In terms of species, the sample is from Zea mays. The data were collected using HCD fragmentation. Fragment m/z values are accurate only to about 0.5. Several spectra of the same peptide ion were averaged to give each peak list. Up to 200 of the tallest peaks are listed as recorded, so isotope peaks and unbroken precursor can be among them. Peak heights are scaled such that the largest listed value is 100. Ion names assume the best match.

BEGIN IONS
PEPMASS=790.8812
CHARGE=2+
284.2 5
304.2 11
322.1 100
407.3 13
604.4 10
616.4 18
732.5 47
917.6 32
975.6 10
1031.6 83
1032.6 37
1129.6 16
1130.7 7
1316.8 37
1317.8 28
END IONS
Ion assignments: 304.2 (b3-H2O) | 322.1 (b3) | 407.3 (a4) | 604.4 (y5) | 732.5 (y7) | 917.6 (y10) | 1031.6 (y12) | 1032.6 (y12 M+1) | 1129.6 (y13-NH3) | 1130.7 (y13-NH3 M+1) | 1316.8 (y15) | 1317.8 (y15 M+1)
Proposed sequence: TYGLDGGGGAAGENLTK
Certainty: 0.90
Modifications: none
Bond coverage: 6 of 16